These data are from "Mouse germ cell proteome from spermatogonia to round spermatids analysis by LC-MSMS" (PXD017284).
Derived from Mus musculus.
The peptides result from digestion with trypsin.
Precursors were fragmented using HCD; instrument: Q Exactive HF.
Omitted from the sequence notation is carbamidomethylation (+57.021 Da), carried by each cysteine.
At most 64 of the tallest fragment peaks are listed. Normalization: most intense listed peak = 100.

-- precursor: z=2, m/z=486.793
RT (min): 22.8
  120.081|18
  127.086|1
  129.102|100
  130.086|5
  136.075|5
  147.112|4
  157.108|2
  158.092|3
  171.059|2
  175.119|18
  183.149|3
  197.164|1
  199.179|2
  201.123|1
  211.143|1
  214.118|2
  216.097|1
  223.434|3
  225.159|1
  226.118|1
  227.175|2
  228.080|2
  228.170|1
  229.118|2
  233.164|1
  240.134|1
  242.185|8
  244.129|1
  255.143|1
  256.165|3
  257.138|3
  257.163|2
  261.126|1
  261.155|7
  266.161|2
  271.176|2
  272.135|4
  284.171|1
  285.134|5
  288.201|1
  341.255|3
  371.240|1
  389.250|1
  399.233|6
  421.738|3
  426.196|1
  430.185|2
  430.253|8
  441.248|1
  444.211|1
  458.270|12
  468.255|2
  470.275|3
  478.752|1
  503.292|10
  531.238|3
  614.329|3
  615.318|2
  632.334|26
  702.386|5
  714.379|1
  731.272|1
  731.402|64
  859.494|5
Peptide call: LKVENTIR
Confidence: almost certain, 99%
Modifications: none
Molecular formula: C42H77N13O13
Share of listed intensity explained: 43%
Backbone bonds with an ion: 7 of 7
Neutral mass: 971.571 Da
Residues the ladder does not order: none
Peak annotations:
  120.081|18 (?)
  127.086|1 (?)
  129.102|100 (?)
  130.086|5 (?)
  136.075|5 (?)
  147.112|4 (?)
  157.108|2 (y1-18)
  158.092|3 (y1-17)
  171.059|2 (?)
  175.119|18 (y1)
  183.149|3 (?)
  197.164|1 (?)
  199.179|2 (?)
  201.123|1 (internal VE-28)
  211.143|1 (?)
  214.118|2 (?)
  216.097|1 (internal NT)
  223.434|3 (?)
  225.159|1 (b2-17)
  226.118|1 (?)
  227.175|2 (?)
  228.080|2 (?)
  228.170|1 (internal KV)
  229.118|2 (internal VE)
  233.164|1 (?)
  240.134|1 (?)
  242.185|8 (b2)
  244.129|1 (?)
  255.143|1 (?)
  256.165|3 (?)
  257.138|3 (?)
  257.163|2 (?)
  261.126|1 (?)
  261.155|7 (?)
  266.161|2 (?)
  271.176|2 (y2-17)
  272.135|4 (?)
  284.171|1 (?)
  285.134|5 (?)
  288.201|1 (y2)
  341.255|3 (b3)
  371.240|1 (y3-18)
  389.250|1 (y3)
  399.233|6 (?)
  421.738|3 (y7-17^2)
  426.196|1 (?)
  430.185|2 (?)
  430.253|8 (y7^2)
  441.248|1 (?)
  444.211|1 (internal VENT)
  458.270|12 (?)
  468.255|2 (?)
  470.275|3 (?)
  478.752|1 (?)
  503.292|10 (y4)
  531.238|3 (?)
  614.329|3 (y5-18)
  615.318|2 (?)
  632.334|26 (y5)
  702.386|5 (?)
  714.379|1 (y6-17)
  731.272|1 (?)
  731.402|64 (y6)
  859.494|5 (y7)